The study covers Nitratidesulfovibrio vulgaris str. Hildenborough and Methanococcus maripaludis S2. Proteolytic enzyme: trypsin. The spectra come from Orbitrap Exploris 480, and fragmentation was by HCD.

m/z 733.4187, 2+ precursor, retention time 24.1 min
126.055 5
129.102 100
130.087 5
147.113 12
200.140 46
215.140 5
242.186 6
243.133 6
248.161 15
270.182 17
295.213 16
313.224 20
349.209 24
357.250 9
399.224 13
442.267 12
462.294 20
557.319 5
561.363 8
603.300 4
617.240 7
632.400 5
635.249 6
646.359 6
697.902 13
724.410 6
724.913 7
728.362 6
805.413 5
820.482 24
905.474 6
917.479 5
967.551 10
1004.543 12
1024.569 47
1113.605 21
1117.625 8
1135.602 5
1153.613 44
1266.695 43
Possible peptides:
1. AKLEGFSTAVITTK	99%
Modifications: none | Share of listed intensity explained: 84% | Backbone bonds with an ion: 12 of 13 | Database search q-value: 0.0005 | Protein: 5-formaminoimidazole-4-carboxamide-1-(beta)-D-ribofuranosyl 5'-monophosphate synthetase (purP, Q6LXH8) | Residues: 36-49 | Protein's organism: Methanococcus maripaludis | Residues the ladder does not order: S7-T8
Assignments:
ion	m/z
y1+	147.113
y2+	248.161
y3+	349.209
y4+	462.294
y5+	561.363
y6+	632.400
y8+	820.482
y9+	967.551
y10+	1024.569
y11+	1153.613
y12+	1266.695
y13++	697.902
b2+	200.140
b3+	313.224
b4+	442.267
b6+	646.359
b9+	905.474
b10+	1004.543
b11+	1117.625
y1-H2O+	129.102
y1-NH3+	130.087
y11-H2O+	1135.602
b3-H2O+	295.213
prec-H2O++	724.410
internal IT	215.140
internal KL	242.186
internal LE	243.133
prec-H2O++ M+1	724.913